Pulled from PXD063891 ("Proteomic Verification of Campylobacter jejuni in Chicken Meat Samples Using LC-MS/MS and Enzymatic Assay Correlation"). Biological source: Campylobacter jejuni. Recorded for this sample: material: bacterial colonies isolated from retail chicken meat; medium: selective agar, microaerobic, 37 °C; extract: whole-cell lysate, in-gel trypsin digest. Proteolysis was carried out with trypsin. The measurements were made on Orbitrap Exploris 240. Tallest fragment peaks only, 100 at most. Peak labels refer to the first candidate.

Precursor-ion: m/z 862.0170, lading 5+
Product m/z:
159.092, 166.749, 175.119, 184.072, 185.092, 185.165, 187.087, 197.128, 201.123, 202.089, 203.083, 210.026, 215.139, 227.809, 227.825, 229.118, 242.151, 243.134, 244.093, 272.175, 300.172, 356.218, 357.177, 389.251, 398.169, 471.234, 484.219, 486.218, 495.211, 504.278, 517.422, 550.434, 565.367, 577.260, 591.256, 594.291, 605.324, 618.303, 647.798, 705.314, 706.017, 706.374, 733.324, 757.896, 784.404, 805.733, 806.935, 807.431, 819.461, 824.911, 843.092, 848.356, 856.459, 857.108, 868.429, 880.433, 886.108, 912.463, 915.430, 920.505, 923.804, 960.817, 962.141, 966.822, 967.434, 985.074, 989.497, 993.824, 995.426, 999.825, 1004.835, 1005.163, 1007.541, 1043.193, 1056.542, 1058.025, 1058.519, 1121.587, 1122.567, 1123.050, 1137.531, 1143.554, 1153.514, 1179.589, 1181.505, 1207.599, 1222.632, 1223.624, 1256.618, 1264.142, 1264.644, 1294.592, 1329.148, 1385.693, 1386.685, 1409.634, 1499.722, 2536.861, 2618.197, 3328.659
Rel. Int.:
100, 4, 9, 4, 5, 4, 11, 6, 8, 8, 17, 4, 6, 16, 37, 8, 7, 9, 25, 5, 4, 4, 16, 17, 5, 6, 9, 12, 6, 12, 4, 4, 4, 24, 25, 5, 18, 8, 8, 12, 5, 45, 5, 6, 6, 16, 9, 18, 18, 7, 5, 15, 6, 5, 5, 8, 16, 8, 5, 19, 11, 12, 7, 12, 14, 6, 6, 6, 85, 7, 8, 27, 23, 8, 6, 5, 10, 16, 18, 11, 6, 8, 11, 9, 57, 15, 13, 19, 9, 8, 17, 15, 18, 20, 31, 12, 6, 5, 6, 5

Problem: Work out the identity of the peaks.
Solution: 159.09 (imm W), 995.43 (b8+), 1181.51 (b9+), 706.37 (y6+), 1386.69 (y12+ isotope), 1005.16 (y26+++ isotope), 244.09 (int DQ), 591.26 (b9++), 1007.54 (y9+), 1385.69 (y12+), 920.51 (y8+), 819.46 (y7+), 605.32 (y5+), 1264.64 (y22++ isotope), 389.25 (y3+), 886.11 (y23+++), 357.18 (int LDQ), 1121.59 (y10+), 1207.60 (y21++), 1294.59 (b10+), 848.36 (b7+), 967.43 (a8+), 1222.63 (y11+), 1409.63 (b11+), 504.28 (y4+), 705.31 (b11++), 486.22 (int DQLE), 923.80 (y24+++), 1153.51 (a9+), 1058.52 (y18++ isotope), 243.13 (int LE), 806.94 (y14++), 175.12 (y1+), 1004.84 (y26+++), 647.80 (b10++), 1264.14 (y22++), 618.30 (b5+), 229.12 (int LD), 201.12 (int LD-CO), 242.15 (int QL), 197.13 (int TL-H2O), 471.23 (b4+), 989.50 (y17++), 215.14 (int TL), 1058.03 (y18++), 843.09 (y22+++), 733.32 (b6+), 272.18 (int WL-CO), 300.17 (int WL), 356.22 (int LEL)

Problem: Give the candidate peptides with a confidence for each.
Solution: LGYHFDDFWLDQLELGLEHYSDVKYTNSTLTTDITR, probability 99%

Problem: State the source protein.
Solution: Fibronectin-binding outer membrane protein CadF (cadF, A0A6C7UJH8), residues 50 to 85.